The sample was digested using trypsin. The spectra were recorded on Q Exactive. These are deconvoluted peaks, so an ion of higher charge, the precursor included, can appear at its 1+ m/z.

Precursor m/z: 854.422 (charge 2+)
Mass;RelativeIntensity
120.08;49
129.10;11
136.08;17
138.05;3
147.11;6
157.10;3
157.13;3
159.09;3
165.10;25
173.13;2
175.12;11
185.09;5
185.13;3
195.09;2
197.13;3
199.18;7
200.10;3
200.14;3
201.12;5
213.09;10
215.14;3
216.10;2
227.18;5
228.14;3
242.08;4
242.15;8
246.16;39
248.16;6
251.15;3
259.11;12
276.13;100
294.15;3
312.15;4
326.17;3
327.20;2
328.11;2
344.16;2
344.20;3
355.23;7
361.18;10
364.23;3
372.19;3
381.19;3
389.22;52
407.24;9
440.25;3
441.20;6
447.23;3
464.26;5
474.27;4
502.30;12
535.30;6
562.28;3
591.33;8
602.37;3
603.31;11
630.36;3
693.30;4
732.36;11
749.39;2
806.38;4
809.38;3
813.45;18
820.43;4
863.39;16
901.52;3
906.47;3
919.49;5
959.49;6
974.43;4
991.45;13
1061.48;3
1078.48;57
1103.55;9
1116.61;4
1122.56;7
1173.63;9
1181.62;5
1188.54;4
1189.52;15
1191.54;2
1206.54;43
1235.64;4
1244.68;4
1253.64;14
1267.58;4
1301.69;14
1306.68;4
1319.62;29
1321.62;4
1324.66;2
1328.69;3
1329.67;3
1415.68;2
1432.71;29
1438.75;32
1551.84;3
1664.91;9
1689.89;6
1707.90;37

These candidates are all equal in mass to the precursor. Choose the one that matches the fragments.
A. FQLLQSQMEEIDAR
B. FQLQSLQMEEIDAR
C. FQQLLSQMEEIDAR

A, namely FQLLQSQMEEIDAR. Matched b and y ion counts: 16 for A, 12 for B and 12 for C.

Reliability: almost certain
Assignments: [(276.13, "b2"), (1078.48, "y9"), (389.22, "b3"), (120.08, "imm(F)"), (1206.54, "y10"), (246.16, "y2"), (1319.62, "y11"), (1432.71, "y12"), (863.39, "y7"), (1189.52, "y10-NH3"), (991.45, "y8"), (259.11, "b2-NH3"), (502.30, "b4"), (732.36, "y6"), (175.12, "y1"), (603.31, "y5"), (361.18, "y3"), (242.15, "internal-QL"), (355.23, "internal-QLL"), (199.18, "internal-LL-CO"), (227.18, "internal-LL"), (1188.54, "y10-H2O"), (474.27, "y4"), (974.43, "y8-NH3"), (372.19, "b3-NH3"), (602.37, "a5"), (630.36, "b5"), (1415.68, "y12-NH3"), (216.10, "internal-QS"), (344.16, "y3-NH3")]